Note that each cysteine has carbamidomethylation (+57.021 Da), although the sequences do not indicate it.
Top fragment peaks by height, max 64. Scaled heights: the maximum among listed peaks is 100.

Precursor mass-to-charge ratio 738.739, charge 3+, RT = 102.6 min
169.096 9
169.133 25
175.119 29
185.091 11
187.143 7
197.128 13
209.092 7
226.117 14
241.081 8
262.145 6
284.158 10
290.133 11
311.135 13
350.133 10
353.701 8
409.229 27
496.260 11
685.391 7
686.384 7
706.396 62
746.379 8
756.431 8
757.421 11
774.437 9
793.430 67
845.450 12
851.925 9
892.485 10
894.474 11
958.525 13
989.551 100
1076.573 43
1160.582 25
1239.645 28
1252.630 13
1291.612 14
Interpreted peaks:
169.13,PV-CO internal
175.12,y1
185.09,SP internal
197.13,PV internal
209.09,b2-NH3
226.12,b2
284.16,SPV internal
353.70,y6 2+
409.23,y3
496.26,y4
706.40,y6
746.38,b7-NH3
793.43,y7
845.45,b8-NH3
892.49,y8
894.47,b17-H2O 2+
958.53,b9-NH3
989.55,y9
1076.57,y10
1239.65,y11
Shortlist:
- QPPKSPQVLYSPVSPLSPHR | 0.99
Modifications: none
Intensity explained: 75%
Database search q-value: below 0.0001
Residues the ladder does not order: Q1-P2, P3-L9, P15-L16, P18-H19

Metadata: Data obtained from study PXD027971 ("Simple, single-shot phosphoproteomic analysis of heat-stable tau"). The study's record names Macaca mulatta and Rattus norvegicus. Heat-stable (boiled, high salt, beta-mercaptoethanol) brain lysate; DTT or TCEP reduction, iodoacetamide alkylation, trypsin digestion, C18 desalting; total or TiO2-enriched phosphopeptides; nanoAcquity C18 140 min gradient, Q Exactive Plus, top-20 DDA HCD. The sample: material: dorsolateral prefrontal cortex; time: 7 years of age; age group: young; extract: heat-stable fraction, total lysate (unenriched). Peptides were generated by digestion with trypsin.